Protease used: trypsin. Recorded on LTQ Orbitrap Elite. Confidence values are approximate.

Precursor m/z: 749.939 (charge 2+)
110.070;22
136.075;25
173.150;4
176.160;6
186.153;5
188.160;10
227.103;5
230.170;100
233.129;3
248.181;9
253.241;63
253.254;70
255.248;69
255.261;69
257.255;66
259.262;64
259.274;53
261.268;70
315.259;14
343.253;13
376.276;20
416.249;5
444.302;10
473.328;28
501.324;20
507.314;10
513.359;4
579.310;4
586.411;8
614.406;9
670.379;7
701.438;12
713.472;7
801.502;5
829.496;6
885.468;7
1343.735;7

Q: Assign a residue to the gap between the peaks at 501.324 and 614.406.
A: Gap of 113.082 observed, consistent with residue mass 113.084 for leucine or isoleucine (L/I).

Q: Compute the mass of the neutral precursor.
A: Mass (neutral) 1497.863 Da, computed as (m/z − 1.00728) × 2.

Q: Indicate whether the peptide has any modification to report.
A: Yes; a TMT 6/10/11-plex tag on the N-terminus and a TMT 6/10/11-plex tag on K9.

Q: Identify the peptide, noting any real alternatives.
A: (+229.16)-LTGISQYMK(+229.16) (firm, 99%)

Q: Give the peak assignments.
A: immonium Y (136.075), whole tag (230.170), a_1 (315.259), b_1 (343.253), y_1 (376.276), b_2 (444.302), a_3 (473.328), b_3 (501.324), y_2 (507.314), a_4 (586.411), b_4 (614.406), y_3 (670.379), b_5 (701.438), a_6 (801.502), b_6 (829.496), y_5 (885.468)

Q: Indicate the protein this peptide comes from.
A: SAP domain-containing protein (MGAL_10B004716, A0A8B6E8K0), residues 4055 to 4063; the same sequence is also encoded elsewhere (other genes: 3).